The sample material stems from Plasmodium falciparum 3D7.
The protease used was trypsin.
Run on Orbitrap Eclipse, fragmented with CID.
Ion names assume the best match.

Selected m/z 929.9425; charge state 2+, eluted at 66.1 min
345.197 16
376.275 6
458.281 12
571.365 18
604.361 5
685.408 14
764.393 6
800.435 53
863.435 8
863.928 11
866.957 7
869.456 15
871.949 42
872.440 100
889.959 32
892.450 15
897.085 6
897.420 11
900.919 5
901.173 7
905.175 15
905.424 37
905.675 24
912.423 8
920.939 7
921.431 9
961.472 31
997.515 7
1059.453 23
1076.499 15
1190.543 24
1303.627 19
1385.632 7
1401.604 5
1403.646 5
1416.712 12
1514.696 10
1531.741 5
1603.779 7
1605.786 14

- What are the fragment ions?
  376.275: y1 +K(+229.16)
604.361: y3 +NN
764.393: y4 +C(+57.02)
892.450: y5 +Q
1059.453: y6 +S(+79.97)
1401.604: y9 +LND
1514.696: y10 +I
345.197: b1 +(+229.16)-D
458.281: b2 +I
571.365: b3 +L
685.408: b4 +N
800.435: b5 +D
961.472: y6-H3PO4
1076.499: y7-H3PO4
1190.543: y8-H3PO4
1303.627: y9-H3PO4
1416.712: y10-H3PO4
869.456: b6-H3PO4
997.515: b7-H3PO4
1385.632: b10-H3PO4
920.939: parent-H2O 2+
921.431: parent-NH3 2+

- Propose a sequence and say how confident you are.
  (+229.16)-DILNDS(+79.97)QC(+57.02)NNK(+229.16)
Reliability: 99%